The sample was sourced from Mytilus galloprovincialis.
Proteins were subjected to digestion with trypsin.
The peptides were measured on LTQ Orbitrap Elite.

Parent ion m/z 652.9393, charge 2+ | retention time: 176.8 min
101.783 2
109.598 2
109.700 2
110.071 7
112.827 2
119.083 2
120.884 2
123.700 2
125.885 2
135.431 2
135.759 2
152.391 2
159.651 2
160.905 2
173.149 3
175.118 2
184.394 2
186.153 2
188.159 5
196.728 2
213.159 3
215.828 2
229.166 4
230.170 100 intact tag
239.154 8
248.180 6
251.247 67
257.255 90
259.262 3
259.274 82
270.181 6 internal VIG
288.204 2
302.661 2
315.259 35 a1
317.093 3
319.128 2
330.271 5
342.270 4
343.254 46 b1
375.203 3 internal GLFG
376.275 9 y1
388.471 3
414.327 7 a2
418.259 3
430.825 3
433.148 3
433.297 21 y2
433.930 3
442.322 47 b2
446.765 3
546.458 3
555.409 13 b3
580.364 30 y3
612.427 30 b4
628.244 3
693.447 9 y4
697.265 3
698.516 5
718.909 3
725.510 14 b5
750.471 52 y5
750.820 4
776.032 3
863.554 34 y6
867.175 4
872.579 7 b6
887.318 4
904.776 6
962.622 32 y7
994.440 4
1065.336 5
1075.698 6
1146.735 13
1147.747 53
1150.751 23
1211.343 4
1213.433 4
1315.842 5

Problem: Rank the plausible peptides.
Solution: [TMT6plex]-IVIGLFGK[TMT6plex], probability 0.99

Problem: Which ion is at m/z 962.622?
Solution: It is y7 at m/z 962.622: the last 7 residues (VIGLFGK), charge 1+.

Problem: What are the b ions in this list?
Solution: b1, b2, b3, b4, b5 and b6.